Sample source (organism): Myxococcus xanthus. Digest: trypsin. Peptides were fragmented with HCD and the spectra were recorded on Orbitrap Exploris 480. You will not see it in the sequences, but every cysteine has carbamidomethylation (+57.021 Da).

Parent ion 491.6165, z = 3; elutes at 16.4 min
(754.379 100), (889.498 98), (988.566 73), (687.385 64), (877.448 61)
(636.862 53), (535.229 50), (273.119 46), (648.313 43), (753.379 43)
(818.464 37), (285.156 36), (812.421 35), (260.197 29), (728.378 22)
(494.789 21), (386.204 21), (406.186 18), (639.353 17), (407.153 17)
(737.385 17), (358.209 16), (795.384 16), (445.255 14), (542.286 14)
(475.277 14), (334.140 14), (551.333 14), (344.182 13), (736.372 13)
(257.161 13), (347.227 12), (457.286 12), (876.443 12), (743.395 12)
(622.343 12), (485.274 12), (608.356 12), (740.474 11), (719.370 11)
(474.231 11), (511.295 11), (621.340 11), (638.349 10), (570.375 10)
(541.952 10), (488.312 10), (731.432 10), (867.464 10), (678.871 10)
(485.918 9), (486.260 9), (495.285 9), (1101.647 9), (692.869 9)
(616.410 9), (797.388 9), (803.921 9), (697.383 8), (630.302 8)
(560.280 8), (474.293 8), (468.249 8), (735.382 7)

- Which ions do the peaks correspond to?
  y2	260.197
int. TGN	273.119
int. GNI	285.156
int. TGNI	386.204
y8++	445.255
b5-NH3	468.249
b5	485.274
y4	488.312
y9++	494.789
y10++	551.333
y11++	608.356
y5	616.410
y12++	636.862
b7-NH3	638.349
y13-NH3++	678.871
y13++	687.385
y6	731.432
y7	818.464
y8	889.498
y9	988.566
y10	1101.647

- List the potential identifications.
  VTGNIVASDKVELK
Probability correct: 0.99
Next best: none

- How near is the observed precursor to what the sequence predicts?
  With a calculated m/z of 491.6155, the error comes to +2.1 ppm.

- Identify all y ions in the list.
  y2, y4, y5, y6, y7, y8, y9, y10, y11, y12 and y13.

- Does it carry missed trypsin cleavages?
  Missed cleavages: 1; C-terminal to K10.